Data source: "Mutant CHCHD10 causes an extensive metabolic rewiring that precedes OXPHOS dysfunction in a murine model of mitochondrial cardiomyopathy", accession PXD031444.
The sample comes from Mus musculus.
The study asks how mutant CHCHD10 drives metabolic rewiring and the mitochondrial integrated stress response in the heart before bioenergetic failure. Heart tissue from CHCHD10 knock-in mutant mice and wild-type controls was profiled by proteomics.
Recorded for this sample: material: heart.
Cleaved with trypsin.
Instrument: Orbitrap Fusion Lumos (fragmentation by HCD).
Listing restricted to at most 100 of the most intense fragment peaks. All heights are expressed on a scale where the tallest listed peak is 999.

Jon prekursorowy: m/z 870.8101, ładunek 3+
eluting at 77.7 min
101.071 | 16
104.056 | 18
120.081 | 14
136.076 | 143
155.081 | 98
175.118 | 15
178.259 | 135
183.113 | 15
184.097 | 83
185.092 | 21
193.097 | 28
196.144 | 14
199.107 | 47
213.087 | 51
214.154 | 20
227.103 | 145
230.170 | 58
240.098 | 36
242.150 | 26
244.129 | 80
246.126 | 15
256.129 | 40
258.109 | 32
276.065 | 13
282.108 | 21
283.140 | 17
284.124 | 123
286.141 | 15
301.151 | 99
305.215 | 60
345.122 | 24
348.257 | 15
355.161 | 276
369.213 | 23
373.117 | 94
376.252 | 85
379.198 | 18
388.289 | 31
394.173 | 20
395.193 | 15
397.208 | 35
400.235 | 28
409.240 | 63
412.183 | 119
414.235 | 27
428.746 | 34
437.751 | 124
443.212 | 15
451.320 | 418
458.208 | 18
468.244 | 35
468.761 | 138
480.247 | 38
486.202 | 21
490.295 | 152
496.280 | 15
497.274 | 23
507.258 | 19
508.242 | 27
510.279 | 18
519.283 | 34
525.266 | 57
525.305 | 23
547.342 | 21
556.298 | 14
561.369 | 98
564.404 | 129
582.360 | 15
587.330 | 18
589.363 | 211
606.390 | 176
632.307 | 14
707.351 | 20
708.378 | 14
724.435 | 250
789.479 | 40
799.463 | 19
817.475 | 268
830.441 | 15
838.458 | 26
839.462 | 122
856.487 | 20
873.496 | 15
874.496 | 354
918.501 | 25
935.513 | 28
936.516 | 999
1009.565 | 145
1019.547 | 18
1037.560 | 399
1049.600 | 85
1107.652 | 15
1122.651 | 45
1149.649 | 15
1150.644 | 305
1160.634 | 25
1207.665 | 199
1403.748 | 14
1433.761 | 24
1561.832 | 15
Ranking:
1. [+304.2071]-ANVK[+100.0160]GYLGPEQLPDC[+57.0215]LK[+304.2071] [very likely, 90%]
Modifications: a TMTpro tag on the N-terminus, succinylation on K4, carbamidomethylation on C15 and a TMTpro tag on K17
Formula: C104[13C]14H190N24[15N]4O35S
Calculated monoisotopic mass: 2609.4020 Da
Intensity explained: 82%
Bonds covered: 15 of 16
Protein match: Malate dehydrogenase, mitochondrial (Mdh2, P08249)
Protein positions: 75-91
Observed mass: 2609.408 Da
Order not shown by the fragments: P9-E10
Assignments: Q immonium (101.07), Y immonium (136.08), GP internal (155.08), PD-CO internal (185.09), PE-CO internal (199.11), PD internal (213.09), QL-CO internal (214.15), PE internal (227.10), EQ-H2O internal (240.10), QL internal (242.15), EQ internal (258.11), DC[+57.0215] internal (276.07), GPE internal (284.12), K[+100.0160]G internal (286.14), tag ion (305.22), a1+ (348.26), PEQ internal (355.16), PDC[+57.0215] internal (373.12), b1+ (376.25), LGPE internal (397.21), b4-H2O++ (400.24), b4++ (409.24), GPEQ internal (412.18), b5-H2O++ (428.75), b5++ (437.75), y1+ (451.32), PEQL internal (468.24), y5++ (468.76), LPDC[+57.0215] internal (486.20), b2+ (490.30), b6-H2O++ (510.28), b6++ (519.28), y6++ (525.31), a3+ (561.37), y2+ (564.40), b3+ (589.36), b10-H2O++ (708.38), y3+ (724.44), a4+ (789.48), b4-H2O+ (799.46), b4+ (817.48), y4+ (839.46), b5-H2O+ (856.49), b5+ (874.50), y5-H2O+ (918.50), y5+ (936.52), a6+ (1009.57), b6-H2O+ (1019.55), b6+ (1037.56), y6+ (1049.60), a7+ (1122.65), b7+ (1150.64), y7-NH3+ (1160.63), b8+ (1207.67), y9+ (1403.75), b10+ (1433.76), b11+ (1561.83)